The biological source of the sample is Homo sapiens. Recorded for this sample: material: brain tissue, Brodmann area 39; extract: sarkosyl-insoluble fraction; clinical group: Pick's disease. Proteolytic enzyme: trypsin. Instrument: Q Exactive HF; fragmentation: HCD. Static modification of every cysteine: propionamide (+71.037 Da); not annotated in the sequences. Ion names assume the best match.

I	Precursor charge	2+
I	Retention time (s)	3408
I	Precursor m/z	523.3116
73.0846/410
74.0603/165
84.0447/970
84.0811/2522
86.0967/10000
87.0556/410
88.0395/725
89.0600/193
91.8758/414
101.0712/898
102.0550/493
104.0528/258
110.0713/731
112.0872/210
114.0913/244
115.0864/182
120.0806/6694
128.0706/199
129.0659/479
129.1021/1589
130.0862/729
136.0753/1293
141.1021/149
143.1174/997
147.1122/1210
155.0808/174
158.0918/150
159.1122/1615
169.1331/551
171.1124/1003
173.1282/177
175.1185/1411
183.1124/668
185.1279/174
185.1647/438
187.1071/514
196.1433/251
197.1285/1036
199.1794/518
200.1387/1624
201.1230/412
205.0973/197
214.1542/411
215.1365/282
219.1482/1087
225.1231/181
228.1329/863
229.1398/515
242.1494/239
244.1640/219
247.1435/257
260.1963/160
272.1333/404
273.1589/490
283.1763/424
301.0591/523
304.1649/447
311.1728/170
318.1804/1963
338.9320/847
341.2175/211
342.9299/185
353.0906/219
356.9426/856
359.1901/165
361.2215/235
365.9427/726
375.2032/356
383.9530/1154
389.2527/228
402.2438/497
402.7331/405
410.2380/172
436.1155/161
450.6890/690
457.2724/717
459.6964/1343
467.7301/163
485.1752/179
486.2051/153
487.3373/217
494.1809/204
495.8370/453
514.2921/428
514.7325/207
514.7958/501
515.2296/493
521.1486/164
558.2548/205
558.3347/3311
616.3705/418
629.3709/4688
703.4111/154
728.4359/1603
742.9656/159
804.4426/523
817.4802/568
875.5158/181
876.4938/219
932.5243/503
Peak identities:
175.1185,y1
402.2438,y3
558.3347,y5
629.3709,y6
728.4359,y7
875.5158,y8
932.5243,y9
171.1124,b2
318.1804,b3
158.0918,y1-NH3
272.1333,y2-NH3
143.1174,a2
514.7958,prec-NH3²⁺
101.0712,AG-CO internal
129.0659,AG internal
200.1387,IN-CO internal
205.0973,GF internal
219.1482,FV-CO internal
228.1329,IN internal
247.1435,FV internal
304.1649,GFV internal
341.2175,AGVI internal
375.2032,GFVA internal
86.0967,L/I immonium
87.0556,N immonium
112.0872,R-NH3 immonium
120.0806,F immonium
Proposed sequence: LGFVAGVINR
Probability: 99%
Not ruled out: none
Modifications: none | Formula: C48H80N14O12 | Precursor mass error: +0.6 ppm | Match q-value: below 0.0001 | Protein: V-type proton ATPase 116 kDa subunit a 1 (ATP6V0A1, Q93050) | Position in protein: 168-177 | Order not fixed by the main ion series: G6-V7, I8-N9